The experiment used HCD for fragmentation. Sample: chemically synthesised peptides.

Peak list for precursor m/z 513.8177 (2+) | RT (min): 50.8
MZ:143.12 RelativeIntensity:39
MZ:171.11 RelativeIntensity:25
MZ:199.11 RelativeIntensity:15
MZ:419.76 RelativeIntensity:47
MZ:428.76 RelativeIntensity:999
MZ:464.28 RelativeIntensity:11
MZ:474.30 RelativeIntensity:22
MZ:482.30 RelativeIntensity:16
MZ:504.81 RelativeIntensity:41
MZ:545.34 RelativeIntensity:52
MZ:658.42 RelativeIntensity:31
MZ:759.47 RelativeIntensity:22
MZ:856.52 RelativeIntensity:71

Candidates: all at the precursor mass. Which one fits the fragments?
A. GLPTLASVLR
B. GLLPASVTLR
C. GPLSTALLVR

A, that is, GLPTLASVLR.

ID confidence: 99%
Labelled peaks: a2 at 143.12, b2 at 171.11, PT internal at 199.11, y8-H2O++ at 419.76, y8++ at 428.76, b5-H2O at 464.28, y4 at 474.30, b5 at 482.30, parent-H2O++ at 504.81, y5 at 545.34, y6 at 658.42, y7 at 759.47, y8 at 856.52